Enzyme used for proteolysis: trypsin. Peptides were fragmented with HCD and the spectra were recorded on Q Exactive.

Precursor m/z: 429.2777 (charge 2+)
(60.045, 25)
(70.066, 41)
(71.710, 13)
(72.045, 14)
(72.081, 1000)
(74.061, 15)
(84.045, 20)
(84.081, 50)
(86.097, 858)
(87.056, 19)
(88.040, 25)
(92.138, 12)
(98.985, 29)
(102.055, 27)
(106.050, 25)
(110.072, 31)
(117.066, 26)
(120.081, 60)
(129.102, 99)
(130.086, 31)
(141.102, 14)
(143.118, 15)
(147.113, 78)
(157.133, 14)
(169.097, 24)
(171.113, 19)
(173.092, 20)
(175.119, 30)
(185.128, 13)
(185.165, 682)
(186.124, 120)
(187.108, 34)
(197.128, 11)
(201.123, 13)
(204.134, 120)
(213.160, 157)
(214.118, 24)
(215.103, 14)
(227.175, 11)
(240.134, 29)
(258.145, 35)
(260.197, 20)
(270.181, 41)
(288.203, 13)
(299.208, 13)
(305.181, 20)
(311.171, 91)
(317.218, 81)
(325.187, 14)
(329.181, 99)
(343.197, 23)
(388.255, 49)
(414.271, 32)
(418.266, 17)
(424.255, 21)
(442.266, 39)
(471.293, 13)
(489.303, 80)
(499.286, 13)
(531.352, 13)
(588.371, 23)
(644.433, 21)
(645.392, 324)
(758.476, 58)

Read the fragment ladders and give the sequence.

Precursor neutral mass is 856.541 Da (m/z 429.2777, charge state 2+).

y ladder from the C-terminus, baseline water + proton = 19.018:
y1 147.113: +128.095 = K
y2 204.134: +57.021 = G
y3 317.218: +113.084 = L/I
y4 388.255: +71.037 = A
y5 489.303: +101.048 = T
y6 588.371: +99.068 = V
y7 645.392: +57.021 = G
y8 758.476: +113.084 = L/I
Gap from the last y ion to MH+: 99.07 = V

b ladder, read from the N-terminal end, beginning with a proton (1.007):
b2 213.160: +212.153 = a gap consistent with L/I + V
b3 270.181: +57.021 = G

VLGVTALGK is the matched peptide, and its calculated mass is 856.538 Da. The ladders do not distinguish L from I.

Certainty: almost certain
Ion assignments: 147.113 is y1, 204.134 is y2, 317.218 is y3, 388.255 is y4, 489.303 is y5, 588.371 is y6, 645.392 is y7, 758.476 is y8, 213.160 is b2, 270.181 is b3, 129.102 is y1-H2O, 130.086 is y1-NH3, 186.124 is y2-H2O, 187.108 is y2-NH3, 299.208 is y3-H2O, 471.293 is y5-H2O, 185.165 is a2, 143.118 is internal-LG-CO, 157.133 is internal-AL-CO, 171.113 is internal-LG, 173.092 is internal-TA, 185.128 is internal-AL, 201.123 is internal-VT, 240.134 is internal-GVT-H2O, 258.145 is internal-GVT, 329.181 is internal-GVTA, 343.197 is internal-TALG, 72.081 is immonium V, 74.061 is immonium T, 84.081 is immonium K-NH3, 86.097 is immonium L/I